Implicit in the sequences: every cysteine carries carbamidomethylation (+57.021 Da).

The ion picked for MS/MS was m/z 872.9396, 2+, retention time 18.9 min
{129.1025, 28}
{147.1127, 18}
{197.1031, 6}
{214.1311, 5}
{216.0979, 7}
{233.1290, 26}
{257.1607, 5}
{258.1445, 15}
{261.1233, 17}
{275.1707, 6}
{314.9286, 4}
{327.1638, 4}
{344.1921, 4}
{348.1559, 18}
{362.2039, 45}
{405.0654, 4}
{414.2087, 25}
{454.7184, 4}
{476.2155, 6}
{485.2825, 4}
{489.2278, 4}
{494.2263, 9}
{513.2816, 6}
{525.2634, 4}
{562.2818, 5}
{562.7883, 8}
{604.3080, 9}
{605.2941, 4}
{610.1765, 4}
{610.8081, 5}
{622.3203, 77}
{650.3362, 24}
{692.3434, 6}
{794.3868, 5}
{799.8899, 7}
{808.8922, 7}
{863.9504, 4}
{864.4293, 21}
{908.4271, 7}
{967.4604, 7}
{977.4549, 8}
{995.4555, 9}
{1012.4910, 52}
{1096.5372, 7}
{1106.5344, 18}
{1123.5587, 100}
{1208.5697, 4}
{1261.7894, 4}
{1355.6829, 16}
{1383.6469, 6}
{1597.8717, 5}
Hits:
1. GRAEVHGSNSKPYSQK (almost certain)
Modifications: none; Theoretical neutral mass: 1743.8652 Da; Mass error: -0.3 ppm; Matched intensity: 79%; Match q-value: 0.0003; Observed mass: 1743.865 Da; Residues whose order the peaks leave open: G1-R2, A3-E4, G7-S8
Explained peaks:
  129.1025 y1-H2O
  147.1127 y1
  197.1031 b2-NH3
  214.1311 b2
  216.0979 internal SQ
  233.1290 internal PY-CO
  257.1607 y2-H2O
  258.1445 y2-NH3
  261.1233 internal PY
  275.1707 y2
  344.1921 y3-H2O
  348.1559 internal PYS
  362.2039 y3
  414.2087 b4
  454.7184 b9²⁺
  476.2155 internal PYSQ
  485.2825 a5
  489.2278 b10-H2O²⁺
  513.2816 b5
  525.2634 y4
  562.2818 b11²⁺
  604.3080 y5-H2O
  605.2941 y5-NH3
  610.8081 b12²⁺
  622.3203 y5
  650.3362 b6
  692.3434 b13²⁺
  794.3868 b8
  799.8899 b15²⁺
  864.4293 prec-NH3²⁺
  908.4271 b9
  977.4549 b10-H2O
  995.4555 b10
  1106.5344 b11-NH3
  1123.5587 b11

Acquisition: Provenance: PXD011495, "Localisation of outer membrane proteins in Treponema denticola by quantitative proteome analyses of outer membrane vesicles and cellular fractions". Sample organism: Treponema denticola ATCC 35405. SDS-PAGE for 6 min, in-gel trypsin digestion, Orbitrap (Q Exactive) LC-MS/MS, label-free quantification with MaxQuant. Recorded for this sample: strain: ATCC 35405. The protease used was trypsin. Precursors were fragmented using HCD; instrument: Q Exactive.